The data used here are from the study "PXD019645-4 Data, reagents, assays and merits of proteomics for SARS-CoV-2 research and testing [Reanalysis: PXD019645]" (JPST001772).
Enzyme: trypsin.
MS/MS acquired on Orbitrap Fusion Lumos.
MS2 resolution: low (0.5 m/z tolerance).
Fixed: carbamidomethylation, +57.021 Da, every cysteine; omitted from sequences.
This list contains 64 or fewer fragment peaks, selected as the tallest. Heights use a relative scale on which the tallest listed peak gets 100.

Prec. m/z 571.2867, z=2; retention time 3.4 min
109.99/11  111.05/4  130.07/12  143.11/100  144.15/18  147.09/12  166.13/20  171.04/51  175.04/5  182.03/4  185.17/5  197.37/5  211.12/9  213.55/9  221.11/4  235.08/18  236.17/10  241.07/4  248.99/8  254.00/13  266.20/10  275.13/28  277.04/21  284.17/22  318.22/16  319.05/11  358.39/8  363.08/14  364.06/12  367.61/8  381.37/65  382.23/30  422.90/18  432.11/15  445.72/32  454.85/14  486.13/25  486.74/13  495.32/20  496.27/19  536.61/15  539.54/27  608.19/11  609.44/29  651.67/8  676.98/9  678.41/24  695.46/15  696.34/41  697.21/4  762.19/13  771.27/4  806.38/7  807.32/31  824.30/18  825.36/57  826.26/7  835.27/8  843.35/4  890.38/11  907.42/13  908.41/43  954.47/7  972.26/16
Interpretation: AVM[Oxidation]ESINPHK (almost certain, 99%)
Modifications: oxidation on M3
Formula: C48H80N14O16S
Theoretical neutral mass: 1140.5597 Da
Error: -0.8 ppm
Explained intensity: 35%
Bonds covered: 8 of 9
Neutral mass: 1140.559 Da
Stretches of unproven order: A1-V2
Ions assigned:
109.99/11[Imm-H]  111.05/4[?]  130.07/12[y1-NH3]  143.11/100[a2]  144.15/18[?]  147.09/12[y1]  166.13/20[?]  171.04/51[b2]  175.04/5[?]  182.03/4[?]  185.17/5[?]  197.37/5[?]  211.12/9[?]  213.55/9[?]  221.11/4[?]  235.08/18[?]  236.17/10[?]  241.07/4[?]  248.99/8[?]  254.00/13[?]  266.20/10[y2-H2O]  275.13/28[?]  277.04/21[?]  284.17/22[y2]  318.22/16[b3]  319.05/11[?]  358.39/8[?]  363.08/14[?]  364.06/12[?]  367.61/8[?]  381.37/65[y3]  382.23/30[?]  422.90/18[?]  432.11/15[?]  445.72/32[?]  454.85/14[?]  486.13/25[?]  486.74/13[?]  495.32/20[y4]  496.27/19[?]  536.61/15[?]  539.54/27[?]  608.19/11[y5]  609.44/29[?]  651.67/8[?]  676.98/9[?]  678.41/24[y6-NH3]  695.46/15[y6]  696.34/41[?]  697.21/4[?]  762.19/13[?]  771.27/4[?]  806.38/7[y7-H2O]  807.32/31[?]  824.30/18[y7]  825.36/57[?]  826.26/7[?]  835.27/8[?]  843.35/4[?]  890.38/11[?]  907.42/13[?]  908.41/43[?]  954.47/7[y8-NH3]  972.26/16[?]